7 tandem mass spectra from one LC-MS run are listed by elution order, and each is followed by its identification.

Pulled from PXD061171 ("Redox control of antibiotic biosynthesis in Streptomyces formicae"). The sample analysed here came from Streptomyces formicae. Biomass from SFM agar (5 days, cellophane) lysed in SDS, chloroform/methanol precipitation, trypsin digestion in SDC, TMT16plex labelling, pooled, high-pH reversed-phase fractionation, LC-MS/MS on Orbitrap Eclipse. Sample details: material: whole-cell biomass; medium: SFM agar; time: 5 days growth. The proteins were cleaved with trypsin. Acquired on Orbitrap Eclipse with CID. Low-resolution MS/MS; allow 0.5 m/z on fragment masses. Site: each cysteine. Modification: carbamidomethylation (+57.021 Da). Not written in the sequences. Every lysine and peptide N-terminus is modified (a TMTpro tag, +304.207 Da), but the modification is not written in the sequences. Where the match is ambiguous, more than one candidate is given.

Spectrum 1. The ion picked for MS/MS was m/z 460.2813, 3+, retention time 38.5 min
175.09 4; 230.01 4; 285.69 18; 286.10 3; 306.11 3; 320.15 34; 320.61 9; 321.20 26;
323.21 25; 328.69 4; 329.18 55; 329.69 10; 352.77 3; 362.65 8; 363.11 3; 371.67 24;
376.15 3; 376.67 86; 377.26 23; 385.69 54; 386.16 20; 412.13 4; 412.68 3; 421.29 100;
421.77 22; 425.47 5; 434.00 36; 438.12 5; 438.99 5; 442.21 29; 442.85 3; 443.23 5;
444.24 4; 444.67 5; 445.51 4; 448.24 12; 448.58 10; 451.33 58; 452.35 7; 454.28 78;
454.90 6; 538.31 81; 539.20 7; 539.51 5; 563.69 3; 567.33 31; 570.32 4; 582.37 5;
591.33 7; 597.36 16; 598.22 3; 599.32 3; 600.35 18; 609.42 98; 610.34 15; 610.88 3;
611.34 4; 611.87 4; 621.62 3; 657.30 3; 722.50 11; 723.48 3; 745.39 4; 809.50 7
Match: HQSIASK
P(correct): 99%
Molecular formula: C48[13C]14H105N13[15N]4O17; Backbone bonds with an ion: 6 of 6; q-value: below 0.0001
Assignments:
421.29  b5++
609.42  y3
538.31  y2
454.28  p-H2O+++
451.33  y1
329.18  b3++
385.69  b4++
442.21  b1
285.69  b2++
610.34  y3 13C
722.50  y4
452.35  y1 13C
809.50  y5
539.20  y2 13C
570.32  b2
657.30  b3
723.48  y4 13C

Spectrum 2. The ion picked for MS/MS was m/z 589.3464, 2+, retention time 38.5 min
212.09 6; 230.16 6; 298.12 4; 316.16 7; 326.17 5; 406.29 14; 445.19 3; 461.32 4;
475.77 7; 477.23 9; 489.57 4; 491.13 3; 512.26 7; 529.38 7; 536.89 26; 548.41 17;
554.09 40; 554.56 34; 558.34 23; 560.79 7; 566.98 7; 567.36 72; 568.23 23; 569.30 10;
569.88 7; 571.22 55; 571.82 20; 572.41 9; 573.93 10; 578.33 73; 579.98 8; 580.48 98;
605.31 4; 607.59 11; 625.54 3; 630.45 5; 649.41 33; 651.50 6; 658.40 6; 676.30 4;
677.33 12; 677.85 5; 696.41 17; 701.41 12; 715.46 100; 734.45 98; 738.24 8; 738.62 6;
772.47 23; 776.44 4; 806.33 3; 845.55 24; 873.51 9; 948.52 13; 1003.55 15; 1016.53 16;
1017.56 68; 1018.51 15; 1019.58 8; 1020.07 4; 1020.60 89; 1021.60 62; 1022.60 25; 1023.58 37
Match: TAATPVGTR
P(correct): 90%
Molecular formula: C44[13C]7H89N13[15N]2O16; Backbone bonds with an ion: 6 of 8; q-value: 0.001
Assignments:
580.48  p-H2O++
649.41  b4
845.55  b6
772.47  y8
548.41  b3
1003.55  b8
406.29  b1
701.41  y7
477.23  b2
512.26  y5-NH3
529.38  y5
316.16  y3-NH3
630.45  y6

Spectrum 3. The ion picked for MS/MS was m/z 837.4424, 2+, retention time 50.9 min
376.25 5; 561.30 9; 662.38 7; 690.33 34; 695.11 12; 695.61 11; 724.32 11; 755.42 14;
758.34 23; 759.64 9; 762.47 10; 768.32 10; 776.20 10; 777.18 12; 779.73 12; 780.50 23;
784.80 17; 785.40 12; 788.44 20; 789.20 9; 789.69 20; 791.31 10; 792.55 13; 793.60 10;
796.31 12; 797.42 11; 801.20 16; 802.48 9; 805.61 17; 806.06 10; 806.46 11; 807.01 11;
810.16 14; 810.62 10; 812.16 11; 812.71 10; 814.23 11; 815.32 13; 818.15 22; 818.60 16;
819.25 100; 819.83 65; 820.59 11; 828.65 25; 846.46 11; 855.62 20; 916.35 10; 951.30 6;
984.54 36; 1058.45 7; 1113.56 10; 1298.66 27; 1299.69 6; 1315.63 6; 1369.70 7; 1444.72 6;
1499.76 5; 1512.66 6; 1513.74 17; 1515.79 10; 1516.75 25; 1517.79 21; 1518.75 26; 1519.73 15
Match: AGQEPEAAQELAR
P(correct): 90%
Molecular formula: C64[13C]7H117N19[15N]2O25; Backbone bonds with an ion: 7 of 12; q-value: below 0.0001
Assignments:
984.54  y9
690.33  b4
1298.66  y12
828.65  p-H2O++
758.34  y7
916.35  b6
1113.56  y10
561.30  b3
1058.45  b8
662.38  a4
1315.63  b10
1299.69  y12 13C
376.25  b1
1499.76  b12

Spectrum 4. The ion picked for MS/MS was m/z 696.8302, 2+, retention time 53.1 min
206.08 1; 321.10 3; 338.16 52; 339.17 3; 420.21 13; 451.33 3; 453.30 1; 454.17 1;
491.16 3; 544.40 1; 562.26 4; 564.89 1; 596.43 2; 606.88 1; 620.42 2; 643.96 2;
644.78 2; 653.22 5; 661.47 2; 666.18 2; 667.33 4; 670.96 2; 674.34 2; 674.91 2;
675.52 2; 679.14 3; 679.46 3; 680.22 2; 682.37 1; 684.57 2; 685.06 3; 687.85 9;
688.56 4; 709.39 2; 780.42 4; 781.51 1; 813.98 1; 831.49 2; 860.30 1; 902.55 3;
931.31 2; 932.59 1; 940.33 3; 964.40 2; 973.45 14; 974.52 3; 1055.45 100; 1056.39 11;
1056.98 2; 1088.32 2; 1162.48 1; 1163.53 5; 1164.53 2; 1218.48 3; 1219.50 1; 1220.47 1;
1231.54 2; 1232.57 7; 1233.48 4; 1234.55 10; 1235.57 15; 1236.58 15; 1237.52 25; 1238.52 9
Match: DAAFACDYR
P(correct): 99%
Molecular formula: C54[13C]7H90N14[15N]2O19S; Backbone bonds with an ion: 8 of 8; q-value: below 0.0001
Assignments:
1055.45  b7
338.16  y2
973.45  y8
420.21  b1
1056.39  b7 13C
687.85  p-H2O++
780.42  b5
562.26  b3
667.33  y5-NH3
940.33  b6
974.52  y8 13C
1218.48  b8
491.16  b2
321.10  y2-NH3
709.39  b4
666.18  y5-H2O
781.51  b5 13C
1219.50  b8 13C

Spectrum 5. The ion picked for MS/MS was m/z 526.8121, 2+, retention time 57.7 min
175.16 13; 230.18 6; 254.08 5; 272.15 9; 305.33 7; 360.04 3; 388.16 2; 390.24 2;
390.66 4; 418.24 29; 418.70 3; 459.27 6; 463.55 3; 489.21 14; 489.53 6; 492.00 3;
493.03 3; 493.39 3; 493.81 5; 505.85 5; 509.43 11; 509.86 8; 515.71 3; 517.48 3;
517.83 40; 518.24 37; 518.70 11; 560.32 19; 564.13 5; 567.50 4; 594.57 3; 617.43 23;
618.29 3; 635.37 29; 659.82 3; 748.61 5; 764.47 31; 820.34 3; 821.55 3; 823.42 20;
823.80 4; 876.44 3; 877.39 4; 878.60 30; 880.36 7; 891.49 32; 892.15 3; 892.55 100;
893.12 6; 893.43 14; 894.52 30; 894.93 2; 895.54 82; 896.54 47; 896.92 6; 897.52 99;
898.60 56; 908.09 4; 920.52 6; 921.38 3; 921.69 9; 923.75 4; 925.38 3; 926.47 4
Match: LAAGFNR
P(correct): 99%
Molecular formula: C41[13C]7H78N12[15N]2O12; Backbone bonds with an ion: 6 of 6; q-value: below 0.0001
Assignments:
517.83  p-H2O++
764.47  b5
878.60  b6
635.37  y6
418.24  b1 or y3-H2O
617.43  b4
560.32  b3
489.21  b2
175.16  y1
272.15  y2-NH3
493.39  y4
390.24  a1

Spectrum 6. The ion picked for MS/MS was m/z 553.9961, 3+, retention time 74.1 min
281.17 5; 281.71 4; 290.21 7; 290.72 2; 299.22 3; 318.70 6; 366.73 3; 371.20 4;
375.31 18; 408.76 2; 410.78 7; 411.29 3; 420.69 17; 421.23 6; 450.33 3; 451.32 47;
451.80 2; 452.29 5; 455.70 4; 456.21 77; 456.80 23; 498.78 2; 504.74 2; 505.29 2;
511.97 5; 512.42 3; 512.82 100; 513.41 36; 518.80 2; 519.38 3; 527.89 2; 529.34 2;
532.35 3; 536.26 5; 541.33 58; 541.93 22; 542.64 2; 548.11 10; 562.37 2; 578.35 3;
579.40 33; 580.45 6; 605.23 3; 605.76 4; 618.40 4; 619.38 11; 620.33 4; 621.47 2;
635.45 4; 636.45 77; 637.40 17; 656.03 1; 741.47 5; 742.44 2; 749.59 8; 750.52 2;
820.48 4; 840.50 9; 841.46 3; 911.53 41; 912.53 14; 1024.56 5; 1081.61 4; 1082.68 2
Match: CIYVAIGQK
P(correct): 99%
Molecular formula: C63[13C]14H128N14[15N]4O19S; Backbone bonds with an ion: 7 of 8; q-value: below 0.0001
Assignments:
512.82  b6++
636.45  y3
456.21  b5++
541.33  b7++
451.32  y1
911.53  b5
579.40  y2
541.93  y7++
375.31  y4++
637.40  y3 13C
420.69  b4++
912.53  b5 13C
619.38  y3-NH3
548.11  p-H2O+++
840.50  b4
749.59  y4
410.78  y5++
580.45  y2 13C
318.70  y3++
1024.56  b6
741.47  b3
1081.61  b7
620.33  y3-NH3 13C
820.48  y5
618.40  y3-H2O
841.46  b4 13C
578.35  b2
532.35  b7-H2O++
562.37  y2-NH3
742.44  b3 13C
750.52  y4 13C

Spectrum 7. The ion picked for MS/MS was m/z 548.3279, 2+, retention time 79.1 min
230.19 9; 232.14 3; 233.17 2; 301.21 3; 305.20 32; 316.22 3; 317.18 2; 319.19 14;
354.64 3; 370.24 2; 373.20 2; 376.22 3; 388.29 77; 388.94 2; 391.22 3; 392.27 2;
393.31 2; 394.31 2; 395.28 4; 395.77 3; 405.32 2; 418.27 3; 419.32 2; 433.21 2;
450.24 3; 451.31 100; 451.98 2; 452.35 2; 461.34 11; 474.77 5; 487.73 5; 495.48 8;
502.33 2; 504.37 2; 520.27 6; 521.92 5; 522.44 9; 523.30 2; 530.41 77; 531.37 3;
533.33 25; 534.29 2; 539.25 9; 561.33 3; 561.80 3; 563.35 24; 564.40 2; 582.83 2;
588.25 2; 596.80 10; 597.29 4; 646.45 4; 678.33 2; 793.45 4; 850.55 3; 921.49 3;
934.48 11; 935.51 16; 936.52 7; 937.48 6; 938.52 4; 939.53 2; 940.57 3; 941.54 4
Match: IDLFGAR
P(correct): 90%
Molecular formula: C44[13C]7H83N11[15N]2O13; Backbone bonds with an ion: 6 of 6; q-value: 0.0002
Assignments:
533.33  b2
563.35  y5
539.25  p-H2O++
646.45  b3
793.45  b4
921.49  b6
450.24  y4
850.55  b5
418.27  b1
564.40  y5 13C
678.33  y6
433.21  y4-NH3
534.29  b2 13C